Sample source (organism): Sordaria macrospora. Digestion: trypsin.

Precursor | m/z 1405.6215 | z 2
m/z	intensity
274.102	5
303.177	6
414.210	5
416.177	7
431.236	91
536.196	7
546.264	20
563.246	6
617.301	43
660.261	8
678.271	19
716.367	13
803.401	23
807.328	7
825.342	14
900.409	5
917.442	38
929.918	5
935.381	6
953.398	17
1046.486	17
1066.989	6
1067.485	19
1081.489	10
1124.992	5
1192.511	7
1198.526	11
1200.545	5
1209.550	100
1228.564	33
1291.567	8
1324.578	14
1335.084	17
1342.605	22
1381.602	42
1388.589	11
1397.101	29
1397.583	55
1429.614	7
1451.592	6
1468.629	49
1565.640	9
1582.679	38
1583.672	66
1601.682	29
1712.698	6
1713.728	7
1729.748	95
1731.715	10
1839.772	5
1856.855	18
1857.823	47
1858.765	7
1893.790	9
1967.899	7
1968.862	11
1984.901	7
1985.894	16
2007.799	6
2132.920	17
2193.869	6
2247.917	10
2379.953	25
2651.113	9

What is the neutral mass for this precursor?
Mass (neutral) 2809.228 Da, computed as (m/z − 1.00728) × 2.

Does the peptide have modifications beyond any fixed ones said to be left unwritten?
No reportable modification.

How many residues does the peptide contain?
25 residues.

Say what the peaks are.
303.18 [y2], 431.24 [y3], 546.26 [y4], 617.30 [y5], 716.37 [y6], 803.40 [y7], 917.44 [y8], 1046.49 [y9], 1209.55 [y10], 1324.58 [y11], 1381.60 [y12], 1468.63 [y13], 1582.68 [y14], 1729.75 [y15], 1857.82 [y16], 1985.89 [y17], 1066.99 [y18++], 416.18 [b5], 563.25 [b6], 678.27 [b7], 825.34 [b8], 953.40 [b9], 1081.49 [b10], 1228.56 [b11], 1342.61 [b12], 1601.68 [b15], 1893.79 [b17], 414.21 [y3-NH3], 900.41 [y8-NH3], 1192.51 [y10-NH3], 1451.59 [y13-NH3], 1565.64 [y14-NH3], 1712.70 [y15-NH3], 1967.90 [y17-H2O], 1968.86 [y17-NH3], 2651.11 [y23-NH3], 660.26 [b7-H2O], 807.33 [b8-H2O], 935.38 [b9-H2O], 1583.67 [b15-H2O], 1397.10 [prec-NH3++], 274.10 [int. SGE]

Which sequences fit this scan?
AASGEFDFQKFNSGDYENSVADQQR (99%)